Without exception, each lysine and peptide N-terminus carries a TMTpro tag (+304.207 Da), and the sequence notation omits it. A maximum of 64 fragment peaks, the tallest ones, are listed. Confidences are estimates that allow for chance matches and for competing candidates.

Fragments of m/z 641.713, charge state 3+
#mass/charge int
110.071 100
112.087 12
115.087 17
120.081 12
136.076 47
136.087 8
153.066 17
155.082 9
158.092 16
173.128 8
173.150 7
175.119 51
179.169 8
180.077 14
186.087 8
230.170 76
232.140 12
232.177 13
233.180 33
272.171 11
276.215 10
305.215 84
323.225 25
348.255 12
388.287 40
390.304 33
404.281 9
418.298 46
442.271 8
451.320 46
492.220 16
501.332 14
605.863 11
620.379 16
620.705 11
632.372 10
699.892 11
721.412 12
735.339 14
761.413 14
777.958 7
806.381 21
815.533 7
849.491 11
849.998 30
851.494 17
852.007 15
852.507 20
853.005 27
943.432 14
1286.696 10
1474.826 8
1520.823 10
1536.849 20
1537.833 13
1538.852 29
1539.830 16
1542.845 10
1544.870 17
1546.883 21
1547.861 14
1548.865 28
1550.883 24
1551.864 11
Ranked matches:
1. LMM[+15.9949]EQSKK (low, 45%)
2. LM[+15.9949]MEQSKK (low, 45%)
The fragments leave the site open.
From protein: A-kinase anchor protein 8-like (AKAP8L, Q9ULX6); Measured neutral mass: 1922.117 Da
Peak labels (first sequence): 305.215 [tag ion], 390.304 [a1], 418.298 [b1], 451.320 [y1], 605.863 [y5-NH3^2], 620.379 [prec-CH4SO^3], 632.372 [b3-CH4SO]

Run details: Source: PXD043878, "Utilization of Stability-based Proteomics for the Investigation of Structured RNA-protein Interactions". Material from Homo sapiens was analysed. The sample: strain: LNCaP; material: nuclear lysate. The protein sample was treated with trypsin for digestion. Fragmentation: HCD; instrument: Orbitrap Exploris 480.